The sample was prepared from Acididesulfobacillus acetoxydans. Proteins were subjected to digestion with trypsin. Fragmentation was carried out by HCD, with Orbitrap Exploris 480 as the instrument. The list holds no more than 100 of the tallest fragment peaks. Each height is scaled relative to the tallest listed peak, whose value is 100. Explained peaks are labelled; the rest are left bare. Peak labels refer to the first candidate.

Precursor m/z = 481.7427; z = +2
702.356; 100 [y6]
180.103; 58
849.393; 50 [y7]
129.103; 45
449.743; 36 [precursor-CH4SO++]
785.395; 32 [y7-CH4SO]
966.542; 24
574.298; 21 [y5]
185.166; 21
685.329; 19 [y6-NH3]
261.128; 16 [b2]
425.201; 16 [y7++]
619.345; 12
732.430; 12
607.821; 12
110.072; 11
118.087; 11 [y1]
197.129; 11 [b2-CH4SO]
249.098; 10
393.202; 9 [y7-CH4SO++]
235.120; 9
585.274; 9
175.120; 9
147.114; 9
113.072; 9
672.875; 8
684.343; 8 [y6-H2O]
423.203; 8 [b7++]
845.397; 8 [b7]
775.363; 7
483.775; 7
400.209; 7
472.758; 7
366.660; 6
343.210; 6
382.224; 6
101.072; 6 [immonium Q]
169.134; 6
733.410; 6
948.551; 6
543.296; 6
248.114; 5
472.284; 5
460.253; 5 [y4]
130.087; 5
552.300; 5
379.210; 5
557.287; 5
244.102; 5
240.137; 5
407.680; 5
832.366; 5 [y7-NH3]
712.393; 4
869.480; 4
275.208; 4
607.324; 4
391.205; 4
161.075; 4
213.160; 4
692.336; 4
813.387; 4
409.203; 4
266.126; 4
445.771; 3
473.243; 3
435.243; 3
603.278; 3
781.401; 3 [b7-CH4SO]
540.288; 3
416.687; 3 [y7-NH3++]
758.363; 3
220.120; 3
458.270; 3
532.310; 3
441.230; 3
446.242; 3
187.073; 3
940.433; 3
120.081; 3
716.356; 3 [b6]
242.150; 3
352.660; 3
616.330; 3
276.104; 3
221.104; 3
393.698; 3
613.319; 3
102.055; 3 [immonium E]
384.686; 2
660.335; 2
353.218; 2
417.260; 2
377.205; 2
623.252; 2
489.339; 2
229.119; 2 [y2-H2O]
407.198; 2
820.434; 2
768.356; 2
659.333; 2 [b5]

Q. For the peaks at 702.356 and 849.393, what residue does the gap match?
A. The gap comes to 147.037. The residue that fits is methionine (M) with oxidation, residue mass 147.035.

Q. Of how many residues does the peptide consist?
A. The peptide has 8 residues.

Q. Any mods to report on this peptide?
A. Modified: yes (oxidation on M2).

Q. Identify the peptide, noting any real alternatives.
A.
- IM(+15.99)QNRGEV (99%)
Another precursor seems to contribute: VLQHPHISAGEKK (3+, m/z 481.94): 147.114 -> y1, 213.160 -> b2, 275.208 -> y2, 532.310 -> y5, 619.345 -> y6, 712.393 -> b6, 732.430 -> y7, 966.542 -> y9